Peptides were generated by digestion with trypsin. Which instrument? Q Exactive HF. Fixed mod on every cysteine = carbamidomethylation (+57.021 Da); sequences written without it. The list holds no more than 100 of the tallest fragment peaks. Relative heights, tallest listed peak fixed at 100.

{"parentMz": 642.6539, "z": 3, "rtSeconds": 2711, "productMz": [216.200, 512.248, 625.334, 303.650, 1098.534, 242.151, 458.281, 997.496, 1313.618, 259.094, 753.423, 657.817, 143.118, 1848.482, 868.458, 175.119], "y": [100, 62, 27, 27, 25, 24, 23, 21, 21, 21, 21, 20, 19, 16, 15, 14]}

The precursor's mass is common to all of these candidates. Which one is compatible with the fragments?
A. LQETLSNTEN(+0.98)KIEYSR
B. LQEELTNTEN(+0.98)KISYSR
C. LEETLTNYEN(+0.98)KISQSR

The peptide is LQEELTNTEN(+0.98)KISYSR (B).

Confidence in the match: 98%
Matched peaks: 175.119 (y1), 512.248 (y4), 625.334 (y5), 753.423 (y6), 868.458 (y7), 997.496 (y8), 1098.534 (y9), 1313.618 (y11), 242.151 (b2), 259.094 (int. EE)